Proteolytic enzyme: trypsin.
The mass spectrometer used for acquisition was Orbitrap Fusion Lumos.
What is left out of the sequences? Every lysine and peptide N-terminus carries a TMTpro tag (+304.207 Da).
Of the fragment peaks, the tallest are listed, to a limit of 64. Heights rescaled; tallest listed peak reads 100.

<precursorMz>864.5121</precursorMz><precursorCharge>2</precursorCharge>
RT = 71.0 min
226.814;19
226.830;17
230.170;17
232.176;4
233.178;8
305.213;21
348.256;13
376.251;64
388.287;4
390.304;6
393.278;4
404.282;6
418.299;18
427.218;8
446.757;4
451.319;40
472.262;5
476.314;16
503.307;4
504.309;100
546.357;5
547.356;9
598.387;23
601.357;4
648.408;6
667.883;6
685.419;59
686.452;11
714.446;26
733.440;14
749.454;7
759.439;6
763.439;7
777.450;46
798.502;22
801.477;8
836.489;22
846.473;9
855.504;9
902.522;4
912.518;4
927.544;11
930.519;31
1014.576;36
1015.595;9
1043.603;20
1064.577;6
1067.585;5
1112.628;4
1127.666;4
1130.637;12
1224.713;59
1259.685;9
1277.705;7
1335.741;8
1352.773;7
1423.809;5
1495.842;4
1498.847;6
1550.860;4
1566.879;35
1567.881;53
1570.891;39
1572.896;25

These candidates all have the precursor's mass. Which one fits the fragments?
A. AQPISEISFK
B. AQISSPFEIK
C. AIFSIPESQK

A - AQPISEISFK. The number of matched b and y ions is 18 for A, 6 for B and 6 for C.

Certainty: firm
Peak assignments: b(2) at 504.309, b(1) at 376.251, y(3) at 685.419, y(8) at 1224.713, y(1) at 451.319, y(6) at 1014.576, b(6) at 930.519, b(4) at 714.446, y(2) at 598.387, y(4) at 798.502, whole tag at 305.213, b(7) at 1043.603, a(2) at 476.314, a(1) at 348.256, b(8) at 1130.637, y(5) at 927.544, a(4) at 686.452, b(9)-H2O at 1259.685, precursor-H2O++ at 855.504, b(5) at 801.477, internal PISE at 427.218, y(9)-NH3 at 1335.741, y(9) at 1352.773, b(9) at 1277.705, y(9)-H2O++ at 667.883, b(8)-H2O at 1112.628, a(6) at 902.522, b(3) at 601.357, y(7) at 1127.666